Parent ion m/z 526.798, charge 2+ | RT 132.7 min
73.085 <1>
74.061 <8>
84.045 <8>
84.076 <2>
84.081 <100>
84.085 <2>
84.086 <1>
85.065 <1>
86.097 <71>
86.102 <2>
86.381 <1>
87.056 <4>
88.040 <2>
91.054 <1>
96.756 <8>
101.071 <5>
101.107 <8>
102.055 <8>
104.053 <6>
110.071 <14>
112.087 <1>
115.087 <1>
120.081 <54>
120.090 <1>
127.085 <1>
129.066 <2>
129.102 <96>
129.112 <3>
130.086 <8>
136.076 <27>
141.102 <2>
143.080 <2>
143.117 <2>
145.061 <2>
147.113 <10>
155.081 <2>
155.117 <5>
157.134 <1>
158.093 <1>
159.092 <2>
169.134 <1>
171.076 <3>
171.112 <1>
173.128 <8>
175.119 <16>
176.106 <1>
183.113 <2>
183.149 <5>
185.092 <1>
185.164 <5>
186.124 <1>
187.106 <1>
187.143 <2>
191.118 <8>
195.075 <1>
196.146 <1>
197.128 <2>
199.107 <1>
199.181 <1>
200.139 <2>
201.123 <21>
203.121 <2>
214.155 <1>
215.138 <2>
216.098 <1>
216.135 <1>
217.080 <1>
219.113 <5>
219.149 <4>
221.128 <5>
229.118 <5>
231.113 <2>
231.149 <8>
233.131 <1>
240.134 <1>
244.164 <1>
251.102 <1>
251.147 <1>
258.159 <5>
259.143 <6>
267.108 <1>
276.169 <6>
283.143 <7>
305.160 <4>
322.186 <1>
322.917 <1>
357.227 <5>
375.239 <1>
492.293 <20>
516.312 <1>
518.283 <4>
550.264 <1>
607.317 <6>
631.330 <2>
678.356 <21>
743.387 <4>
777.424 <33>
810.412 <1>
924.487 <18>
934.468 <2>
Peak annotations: 175.12 y1 +R; 322.19 y2 +F; 492.29 y4 +GI; 607.32 y5 +D; 678.36 y6 +A; 777.42 y7 +V; 924.49 y8 +F; 276.17 b2 +KF; 375.24 b3 +V; 158.09 y1-NH3; 305.16 y2-NH3; 258.16 b2-H2O; 259.14 b2-NH3; 357.23 b3-H2O; 101.11 a1; 518.28 parent-NH3^2+; 84.08 Imm-K-NH3; 86.10 Imm-L/I; 88.04 Imm-D; 112.09 Imm-R-NH3; 120.08 Imm-F; 129.11 Imm-R
Potential peptides:
#1 KFVADGIFR [99%]
PTMs: none
Bonds covered: 7 of 8
Measured neutral mass: 1051.581 Da
Residues whose order the peaks leave open: G6-I7

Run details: Organism of origin: Trichoplax sp. H2. The sample: material: whole animals. The protease here was trypsin. Data were collected with HCD fragmentation on Q Exactive.